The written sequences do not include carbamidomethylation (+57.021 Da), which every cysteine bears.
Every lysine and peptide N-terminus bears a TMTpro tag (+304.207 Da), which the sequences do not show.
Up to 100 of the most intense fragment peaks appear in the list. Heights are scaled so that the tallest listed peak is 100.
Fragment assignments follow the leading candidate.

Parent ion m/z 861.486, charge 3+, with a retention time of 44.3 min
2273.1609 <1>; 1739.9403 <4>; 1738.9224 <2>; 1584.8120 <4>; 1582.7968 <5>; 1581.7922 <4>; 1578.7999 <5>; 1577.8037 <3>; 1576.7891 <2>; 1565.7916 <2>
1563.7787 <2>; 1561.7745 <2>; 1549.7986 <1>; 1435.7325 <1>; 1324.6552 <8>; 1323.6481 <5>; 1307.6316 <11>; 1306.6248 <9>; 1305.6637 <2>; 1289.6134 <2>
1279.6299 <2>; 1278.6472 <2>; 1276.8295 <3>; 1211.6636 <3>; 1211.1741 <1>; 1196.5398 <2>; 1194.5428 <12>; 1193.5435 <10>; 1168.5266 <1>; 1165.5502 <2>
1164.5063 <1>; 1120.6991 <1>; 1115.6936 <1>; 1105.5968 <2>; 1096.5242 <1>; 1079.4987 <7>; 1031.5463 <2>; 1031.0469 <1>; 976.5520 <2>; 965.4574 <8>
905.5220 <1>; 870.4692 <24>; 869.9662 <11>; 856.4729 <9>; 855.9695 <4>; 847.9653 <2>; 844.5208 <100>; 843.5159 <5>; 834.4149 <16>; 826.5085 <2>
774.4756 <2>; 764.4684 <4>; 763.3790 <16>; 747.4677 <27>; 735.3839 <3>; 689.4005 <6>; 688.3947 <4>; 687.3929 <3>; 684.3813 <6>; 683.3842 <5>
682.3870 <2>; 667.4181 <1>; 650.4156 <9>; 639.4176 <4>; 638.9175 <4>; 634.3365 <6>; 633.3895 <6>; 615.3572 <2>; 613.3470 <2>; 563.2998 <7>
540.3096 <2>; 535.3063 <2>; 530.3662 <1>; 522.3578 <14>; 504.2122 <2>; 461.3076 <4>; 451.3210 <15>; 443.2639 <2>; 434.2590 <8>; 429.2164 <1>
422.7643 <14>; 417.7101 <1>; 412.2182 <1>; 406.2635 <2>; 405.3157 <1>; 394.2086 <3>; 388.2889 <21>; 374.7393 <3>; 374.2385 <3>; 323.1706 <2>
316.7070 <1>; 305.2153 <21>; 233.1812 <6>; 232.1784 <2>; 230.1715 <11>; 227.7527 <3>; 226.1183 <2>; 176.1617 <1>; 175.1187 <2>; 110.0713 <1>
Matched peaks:
451.3210,y(1)
522.3578,y(2)
650.4156,y(3)
747.4677,y(4)
374.2385,y(4)^2
844.5208,y(5)
422.7643,y(5)^2
1276.8295,y(6)
638.9175,y(6)^2
434.2590,b(1)
563.2998,b(2)
634.3365,b(3)
763.3790,b(4)
834.4149,b(5)
965.4574,b(6)
1079.4987,b(7)
1193.5435,b(8)
1306.6248,b(9)
1738.9224,b(10)
869.9662,b(10)^2
1031.0469,b(13)^2
633.3895,y(3)-17
406.2635,a(1)
535.3063,a(2)
735.3839,a(4)
1165.5502,a(8)
226.1183,internal-PQ
323.1706,internal-PPQ
394.2086,internal-PPQA
530.3662,internal-KP
774.4756,internal-NNLK
305.2153,whole tag
639.4176,y(6)^2 isotope
1031.5463,b(13)^2 isotope
1194.5428,b(8) isotope
1307.6316,b(9) isotope
Suggested sequence: EEAEAMNNLKPPQAK [firm, 99%]
PTMs: only the fixed ones; Chemical formula: C94[13C]21H191N23[15N]6O34S; Monoisotopic mass: 2581.4356 Da; Matched intensity: 62%; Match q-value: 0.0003; Protein: Ashwin (C2orf49, Q9BVC5); Organism: Homo sapiens; Residues the ladder does not order: none

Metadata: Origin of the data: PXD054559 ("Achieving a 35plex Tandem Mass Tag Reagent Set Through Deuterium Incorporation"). This sample is of Homo sapiens origin. The sample: material: cells. The digest was prepared with trypsin. Precursors were fragmented using HCD.